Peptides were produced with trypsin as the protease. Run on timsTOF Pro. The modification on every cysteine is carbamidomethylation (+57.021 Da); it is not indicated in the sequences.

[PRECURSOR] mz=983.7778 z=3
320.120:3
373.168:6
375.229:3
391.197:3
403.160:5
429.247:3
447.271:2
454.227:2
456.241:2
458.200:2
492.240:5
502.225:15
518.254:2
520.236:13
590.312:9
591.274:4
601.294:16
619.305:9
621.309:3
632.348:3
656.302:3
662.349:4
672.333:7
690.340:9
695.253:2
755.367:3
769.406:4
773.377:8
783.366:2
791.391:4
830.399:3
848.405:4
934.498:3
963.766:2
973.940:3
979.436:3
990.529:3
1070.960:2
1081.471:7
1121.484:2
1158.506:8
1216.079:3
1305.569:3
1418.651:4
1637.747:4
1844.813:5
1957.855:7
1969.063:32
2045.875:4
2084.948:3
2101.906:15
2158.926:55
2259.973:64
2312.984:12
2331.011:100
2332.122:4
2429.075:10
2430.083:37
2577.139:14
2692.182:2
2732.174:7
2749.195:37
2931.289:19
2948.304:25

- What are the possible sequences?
  #1 TVGDFVATGGSNYDFLFDNCHWASIR | 99%

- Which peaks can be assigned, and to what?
  320.12 → internal GDF
373.17 → b4
375.23 → y3
429.25 → y4-NH3
492.24 → a5
502.23 → b5-H2O
520.24 → b5
601.29 → b6-H2O
619.31 → b6
632.35 → y5
662.35 → a7
672.33 → b7-H2O
690.34 → b7
769.41 → y6
773.38 → b8-H2O
783.37 → y12²⁺
791.39 → b8
830.40 → b9-H2O
848.41 → b9
979.44 → y15²⁺
1070.96 → y18-H2O²⁺
1121.48 → y19-H2O²⁺
1158.51 → y9
1305.57 → y10
1418.65 → y11
1957.86 → y15
2101.91 → y17
2158.93 → y18
2259.97 → y19
2312.98 → y20-H2O
2331.01 → y20
2430.08 → y21
2577.14 → y22
2692.18 → y23
2732.17 → y24-NH3
2749.20 → y24

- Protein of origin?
  Uncharacterized protein (A0A8C9XGT0, Sander lucioperca), residues 119 to 144; it is shared, with other genes numbering 1.

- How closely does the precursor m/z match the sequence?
  theoretical_mz=983.7802; error=-2.4 ppm.